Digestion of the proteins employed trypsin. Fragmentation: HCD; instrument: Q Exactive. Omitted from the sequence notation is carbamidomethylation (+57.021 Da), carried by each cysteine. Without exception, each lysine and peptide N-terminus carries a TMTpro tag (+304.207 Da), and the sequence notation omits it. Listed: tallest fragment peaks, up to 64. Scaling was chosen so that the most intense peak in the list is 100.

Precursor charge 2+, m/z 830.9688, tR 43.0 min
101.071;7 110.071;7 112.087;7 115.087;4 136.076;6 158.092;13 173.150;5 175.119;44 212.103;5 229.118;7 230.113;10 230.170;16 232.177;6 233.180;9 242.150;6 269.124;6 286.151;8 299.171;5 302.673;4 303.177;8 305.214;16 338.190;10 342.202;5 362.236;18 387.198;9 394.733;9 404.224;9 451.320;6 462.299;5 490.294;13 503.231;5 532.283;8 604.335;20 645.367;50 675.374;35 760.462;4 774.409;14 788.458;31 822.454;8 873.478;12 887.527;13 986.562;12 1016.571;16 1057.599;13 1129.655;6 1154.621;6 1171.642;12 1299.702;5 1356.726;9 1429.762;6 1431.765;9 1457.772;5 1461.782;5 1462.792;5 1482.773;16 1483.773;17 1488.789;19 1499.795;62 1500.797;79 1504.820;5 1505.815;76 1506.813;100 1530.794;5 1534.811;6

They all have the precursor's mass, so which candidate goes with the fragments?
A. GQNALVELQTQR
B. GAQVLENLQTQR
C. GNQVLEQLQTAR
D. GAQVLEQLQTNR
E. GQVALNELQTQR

Choice A (GQNALVELQTQR). A count of matched b and y ions gives 19 for A, 9 for B, 5 for C, 3 for D and 13 for E.

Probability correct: 99%
Peaks accounted for: 101.07 = immonium Q, 112.09 = immonium R-NH3, 158.09 = y1-NH3+, 175.12 = y1+, 286.15 = y2-NH3+, 299.17 = NAL internal, 303.18 = y2+, 305.21 = whole tag, 342.20 = LVE internal, 362.24 = b1+, 387.20 = y3-NH3+, 404.22 = y3+, 462.30 = a2+, 490.29 = b2+, 532.28 = y4+, 604.34 = b3+, 645.37 = y5+, 675.37 = b4+, 760.46 = a5+, 774.41 = y6+, 788.46 = b5+, 822.45 = p-NH3++, 873.48 = y7+, 887.53 = b6+, 986.56 = y8+, 1016.57 = b7+, 1057.60 = y9+, 1129.66 = b8+, 1154.62 = y10-NH3+, 1171.64 = y10+, 1299.70 = y11+